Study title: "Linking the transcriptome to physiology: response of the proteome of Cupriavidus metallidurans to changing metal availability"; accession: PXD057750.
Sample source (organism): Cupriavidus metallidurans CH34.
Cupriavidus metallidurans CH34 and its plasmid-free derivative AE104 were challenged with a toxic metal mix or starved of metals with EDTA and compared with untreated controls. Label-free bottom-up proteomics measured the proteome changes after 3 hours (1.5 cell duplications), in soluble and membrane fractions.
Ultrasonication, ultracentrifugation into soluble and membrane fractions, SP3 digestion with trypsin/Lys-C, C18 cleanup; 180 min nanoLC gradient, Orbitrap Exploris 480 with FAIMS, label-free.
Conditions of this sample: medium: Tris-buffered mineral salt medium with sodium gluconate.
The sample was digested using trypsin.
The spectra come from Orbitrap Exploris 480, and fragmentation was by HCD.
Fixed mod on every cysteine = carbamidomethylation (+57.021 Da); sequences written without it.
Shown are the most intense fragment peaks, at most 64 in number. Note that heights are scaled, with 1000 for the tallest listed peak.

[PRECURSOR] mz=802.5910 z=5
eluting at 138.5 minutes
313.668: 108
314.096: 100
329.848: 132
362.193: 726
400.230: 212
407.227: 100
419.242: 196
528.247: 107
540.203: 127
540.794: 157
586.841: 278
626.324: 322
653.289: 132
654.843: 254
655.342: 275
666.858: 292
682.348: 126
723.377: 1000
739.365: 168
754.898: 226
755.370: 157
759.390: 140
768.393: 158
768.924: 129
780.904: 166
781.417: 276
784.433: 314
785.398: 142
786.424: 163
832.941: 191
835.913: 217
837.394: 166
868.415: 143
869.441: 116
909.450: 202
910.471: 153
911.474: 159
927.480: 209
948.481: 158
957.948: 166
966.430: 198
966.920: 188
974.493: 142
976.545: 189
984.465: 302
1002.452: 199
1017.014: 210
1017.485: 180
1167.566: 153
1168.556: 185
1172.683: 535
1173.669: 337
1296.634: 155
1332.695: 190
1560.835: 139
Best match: GEHSEITTFVGQTVDSELSGNM(ox)IDLCPVGALTSKPFR
Posterior probability: 0.60
Runners-up: none found
Neutral mass: 4007.919 Da
Identified fragments: y3 = 419.242 | b5 = 540.203 | y11(2+) = 586.841 | b6 = 653.289 | y12(2+) = 666.858 | y14(2+) = 780.904 | y9 = 976.545 | b9 = 1002.452 | y11 = 1172.683 | y12 = 1332.695 | y14 = 1560.835